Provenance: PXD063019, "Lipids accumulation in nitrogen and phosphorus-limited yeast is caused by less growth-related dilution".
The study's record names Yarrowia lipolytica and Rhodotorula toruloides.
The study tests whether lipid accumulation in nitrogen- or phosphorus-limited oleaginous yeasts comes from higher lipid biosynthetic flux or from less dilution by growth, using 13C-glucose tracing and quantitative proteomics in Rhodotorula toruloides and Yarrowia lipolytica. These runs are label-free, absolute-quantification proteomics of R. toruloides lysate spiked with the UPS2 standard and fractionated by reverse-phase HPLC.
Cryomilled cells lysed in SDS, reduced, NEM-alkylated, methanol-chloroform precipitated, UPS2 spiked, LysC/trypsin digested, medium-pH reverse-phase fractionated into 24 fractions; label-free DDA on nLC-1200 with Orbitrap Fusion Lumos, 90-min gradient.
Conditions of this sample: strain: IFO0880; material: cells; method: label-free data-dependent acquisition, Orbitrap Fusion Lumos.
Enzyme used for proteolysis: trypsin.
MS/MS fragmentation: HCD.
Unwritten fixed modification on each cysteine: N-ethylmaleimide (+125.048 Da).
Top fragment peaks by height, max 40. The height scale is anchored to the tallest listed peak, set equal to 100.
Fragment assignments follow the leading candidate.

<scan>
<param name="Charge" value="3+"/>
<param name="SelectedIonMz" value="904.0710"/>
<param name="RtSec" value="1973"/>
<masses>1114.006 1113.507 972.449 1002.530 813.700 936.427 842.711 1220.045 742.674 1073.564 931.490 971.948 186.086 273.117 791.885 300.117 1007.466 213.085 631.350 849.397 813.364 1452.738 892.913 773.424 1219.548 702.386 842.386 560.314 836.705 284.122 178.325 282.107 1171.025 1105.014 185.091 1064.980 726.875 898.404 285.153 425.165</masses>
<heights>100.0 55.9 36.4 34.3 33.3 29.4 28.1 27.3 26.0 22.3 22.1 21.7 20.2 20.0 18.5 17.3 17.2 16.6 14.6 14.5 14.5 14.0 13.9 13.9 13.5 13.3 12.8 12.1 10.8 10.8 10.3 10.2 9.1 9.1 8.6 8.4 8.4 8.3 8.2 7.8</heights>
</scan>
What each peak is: 560.314 y6, 631.350 y7 +A, 702.386 y8 +A, 773.424 y9 +A, 931.490 y11 +SA, 1002.530 y12 +A, 1073.564 y13 +A, 791.885 y18 2+, 849.397 y19 2+ +N(deam), 892.913 y20 2+ +S, 936.427 y21 2+ +S, 971.948 y22 2+ +A, 1007.466 y23 2+ +A, 1064.980 y24 2+ +D, 1113.507 y25 2+ +P, 1171.025 y26 2+ +D, 1219.548 y27 2+ +P, 813.364 y27 3+, 186.086 b2 +AN, 273.117 b3 +S, 185.091 internal SP, 213.085 internal PD, 282.107 internal SPD-H2O, 284.122 internal PDA, 285.153 internal AAAA, 300.117 internal SPD, 425.165 internal PDPD, 813.700 y27 3+ M+1, 972.449 y22 2+ M+1, 1114.006 y25 2+ M+1, 1220.045 y27 2+ M+1
Putative peptide: ANSPDPDAASSN(deam)GNSNHAASAAAAGAGISR, fairly confident, 95%
Formula: C106H168N38O46; Error: -2.3 ppm; Intensity explained: 84%; Cleavages seen: 18 of 29; Residues whose order the peaks leave open: A1-N2, G13-H17, S20-A21, G25-R30